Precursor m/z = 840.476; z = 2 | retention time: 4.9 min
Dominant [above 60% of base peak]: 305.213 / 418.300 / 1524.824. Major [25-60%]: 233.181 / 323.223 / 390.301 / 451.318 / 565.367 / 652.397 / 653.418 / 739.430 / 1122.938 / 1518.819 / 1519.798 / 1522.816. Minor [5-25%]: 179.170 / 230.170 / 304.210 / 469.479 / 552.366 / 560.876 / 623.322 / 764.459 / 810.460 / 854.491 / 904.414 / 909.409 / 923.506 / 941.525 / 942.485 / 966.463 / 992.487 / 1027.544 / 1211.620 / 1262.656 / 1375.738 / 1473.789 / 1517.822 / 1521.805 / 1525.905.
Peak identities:
m/z 451.32: y(1)
m/z 552.37: y(2)
m/z 653.42: y(3)
m/z 854.49: y(5)
m/z 941.53: y(6)
m/z 1262.66: y(9)
m/z 418.30: b(1)
m/z 565.37: b(2)
m/z 652.40: b(3)
m/z 739.43: b(4)
m/z 1027.54: b(7)
m/z 923.51: y(6)-H2O
m/z 623.32: y(9)-NH3^2
m/z 1211.62: b(9)-H2O
m/z 390.30: a(1)
m/z 305.21: cleaved tag
Leading candidate: [TMTpro]-LFSSSSNTTK[TMTpro] (prob. 99%)
PTMs: a TMTpro tag on the N-terminus and a TMTpro tag on K10
Chemical formula: C61[13C]14H124N14[15N]4O24
Theoretical neutral mass: 1678.9387 Da
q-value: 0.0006
Source protein: C-Jun-amino-terminal kinase-interacting protein 4 (SPAG9, O60271)
Position in protein: 559-568
Observed mass: 1678.937 Da
Order not shown by the fragments: S6-N7

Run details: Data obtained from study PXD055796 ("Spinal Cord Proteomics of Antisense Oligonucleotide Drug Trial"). The sample was taken from Homo sapiens. Sample details: run type: fraction series; material: spinal cord tissue; extract: high-pH reversed-phase peptide fraction; fraction: 24. Protease for the digest: trypsin. The spectra come from Orbitrap Astral, and fragmentation was by HCD.